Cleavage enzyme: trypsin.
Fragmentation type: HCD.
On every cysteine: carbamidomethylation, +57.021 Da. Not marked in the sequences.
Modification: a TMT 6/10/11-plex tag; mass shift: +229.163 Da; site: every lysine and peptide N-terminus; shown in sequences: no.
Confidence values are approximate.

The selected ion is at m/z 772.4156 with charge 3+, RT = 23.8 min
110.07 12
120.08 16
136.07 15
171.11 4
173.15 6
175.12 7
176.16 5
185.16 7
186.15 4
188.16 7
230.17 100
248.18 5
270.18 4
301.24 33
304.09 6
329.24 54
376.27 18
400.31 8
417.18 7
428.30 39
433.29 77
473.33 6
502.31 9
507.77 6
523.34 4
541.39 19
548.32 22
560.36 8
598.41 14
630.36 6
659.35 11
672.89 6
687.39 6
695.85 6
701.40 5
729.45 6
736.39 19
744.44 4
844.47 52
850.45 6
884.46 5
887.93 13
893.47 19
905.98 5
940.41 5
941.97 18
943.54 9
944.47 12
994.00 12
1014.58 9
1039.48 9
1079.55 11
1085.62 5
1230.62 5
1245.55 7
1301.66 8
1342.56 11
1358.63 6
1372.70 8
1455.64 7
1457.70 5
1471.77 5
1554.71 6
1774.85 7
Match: VVIGMDVAASEFYRN(deam)GK
Estimated confidence: 99%
Also possible: none in contention
Modifications: deamidation on N15 | Elemental formula: C98[13C]8H169N23[15N]2O30S | Monoisotopic mass: 2314.2397 Da | Mass error: -6.4 ppm | Matched intensity: 76% | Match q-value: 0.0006 | Neutral mass: 2314.225 Da | Stretches of unproven order: S10-E11, F12-R14
Peaks accounted for: 120.08 [imm. F] | 136.07 [imm. Y] | 171.11 [int IG] | 230.17 [tag ion] | 270.18 [int VIG] | 301.24 [a1] | 304.09 [int GMD] | 329.24 [b1] | 376.27 [y1] | 400.31 [a2] | 417.18 [int IGMD] | 428.30 [b2] | 433.29 [y2] | 507.77 [y6^2] | 541.39 [b3] | 548.32 [y3] | 598.41 [b4] | 687.39 [y4-NH3] | 729.45 [b5] | 736.39 [y11^2] | 844.47 [b6] | 850.45 [y5-NH3] | 884.46 [b14^2] | 887.93 [y14^2] | 941.97 [b15^2] | 943.54 [b7] | 944.47 [y15^2] | 994.00 [y16^2] | 1014.58 [b8] | 1085.62 [b9] | 1230.62 [y8] | 1301.66 [y9] | 1372.70 [y10] | 1471.77 [y11] | 1774.85 [y14]